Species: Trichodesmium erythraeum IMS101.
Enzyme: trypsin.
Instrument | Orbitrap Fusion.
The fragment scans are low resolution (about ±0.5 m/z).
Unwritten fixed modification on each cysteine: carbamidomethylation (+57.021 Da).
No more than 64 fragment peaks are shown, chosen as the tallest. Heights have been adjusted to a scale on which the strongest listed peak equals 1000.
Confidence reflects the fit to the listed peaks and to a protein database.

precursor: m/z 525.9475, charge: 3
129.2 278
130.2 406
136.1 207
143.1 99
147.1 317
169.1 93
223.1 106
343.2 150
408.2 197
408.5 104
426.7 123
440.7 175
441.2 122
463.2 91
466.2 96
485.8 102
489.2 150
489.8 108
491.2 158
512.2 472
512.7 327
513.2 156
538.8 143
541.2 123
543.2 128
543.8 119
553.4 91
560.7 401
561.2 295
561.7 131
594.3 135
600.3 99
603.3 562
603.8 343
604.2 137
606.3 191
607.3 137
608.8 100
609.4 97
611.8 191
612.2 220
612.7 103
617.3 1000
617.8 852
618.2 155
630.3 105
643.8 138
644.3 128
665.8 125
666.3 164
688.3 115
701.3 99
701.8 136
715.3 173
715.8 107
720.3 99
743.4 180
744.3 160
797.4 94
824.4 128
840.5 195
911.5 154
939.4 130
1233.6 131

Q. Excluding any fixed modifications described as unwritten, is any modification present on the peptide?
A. Yes. To be listed: cyclisation to pyroglutamate on the N-terminus.

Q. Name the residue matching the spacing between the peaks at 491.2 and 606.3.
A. The gap amounts to 115.1; the matching residue is aspartate (D) at residue mass 115.0.

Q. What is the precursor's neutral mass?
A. M = (m/z − 1.00728) × 3 = 1574.821 Da.

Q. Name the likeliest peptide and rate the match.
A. [-17.0265]-QEIHDNFRPLPVK, very high

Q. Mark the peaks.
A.
147.1	y1
343.2	y3
553.4	y5
485.8	y8^2
543.2	y9^2
612.2	y10^2
408.5	y10^3
489.2	y12^3
491.2	b4
606.3	b5
720.3	b6
512.2	b8^2
560.7	b9^2
1233.6	b10
617.3	b10^2
665.8	b11^2
715.3	b12^2
129.2	y1-H2O
130.2	y1-NH3
223.1	b2-H2O
463.2	a4

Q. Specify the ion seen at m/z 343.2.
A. The ion observed at m/z 343.2 is y3. It represents the last 3 residues (PVK), charge 1+.

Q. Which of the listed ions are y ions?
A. y1, y3, y5, y8, y9, y10 and y12.

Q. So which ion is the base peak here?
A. Ion: b10^2. m/z: 617.3. Corresponds to the first 10 residues (QEIHDNFRPL), charge 2+.

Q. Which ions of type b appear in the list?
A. b4, b5, b6, b8, b9, b10, b11 and b12.